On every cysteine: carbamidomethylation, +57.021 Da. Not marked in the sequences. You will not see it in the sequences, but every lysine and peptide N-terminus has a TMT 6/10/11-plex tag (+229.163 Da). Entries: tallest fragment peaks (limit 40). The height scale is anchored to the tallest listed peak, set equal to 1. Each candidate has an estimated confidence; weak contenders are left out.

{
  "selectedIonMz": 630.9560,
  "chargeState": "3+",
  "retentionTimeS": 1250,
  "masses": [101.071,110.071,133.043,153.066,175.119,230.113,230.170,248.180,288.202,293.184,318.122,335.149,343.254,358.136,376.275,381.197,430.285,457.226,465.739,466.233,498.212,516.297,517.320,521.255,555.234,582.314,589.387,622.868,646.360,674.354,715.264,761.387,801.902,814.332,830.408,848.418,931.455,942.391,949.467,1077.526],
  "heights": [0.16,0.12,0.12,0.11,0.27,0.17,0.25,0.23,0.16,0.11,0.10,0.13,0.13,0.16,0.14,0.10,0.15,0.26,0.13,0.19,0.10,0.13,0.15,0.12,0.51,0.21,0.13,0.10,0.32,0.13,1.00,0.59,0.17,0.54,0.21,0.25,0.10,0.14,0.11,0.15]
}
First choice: LSSEDSTQVCGYCR
Reliability: very strong, 99%
Chemical formula: C73[13C]4H124N21[15N]O29S2
Calculated monoisotopic mass: 1889.8451 Da
Intensity explained: 70%
Cleavages seen: 13 of 13
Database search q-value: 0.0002
Measured neutral mass: 1889.846 Da
Peak annotations: 715.264 y5; 761.387 b5; 814.332 y6; 555.234 y4; 646.360 b4; 175.119 y1; 848.418 b6; 230.170 cleaved tag; 830.408 b6-H2O; 230.113 internal TQ; 358.136 y5 2+; 101.071 immonium Q; 1077.526 b8; 517.320 b3; 430.285 b2; 942.391 y7; 335.149 y2; 343.254 b1; 133.043 immonium C(cam); 949.467 b7; 931.455 b7-H2O; 498.212 y3; 318.122 y2-NH3

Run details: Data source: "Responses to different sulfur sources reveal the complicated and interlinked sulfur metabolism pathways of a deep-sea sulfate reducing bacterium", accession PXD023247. This sample is of Oceanidesulfovibrio marinus origin. Sample details: run type: fraction series; strain: CS1; material: cells. The protease here was trypsin. The instrument was Q Exactive Plus, and the fragmentation method was HCD.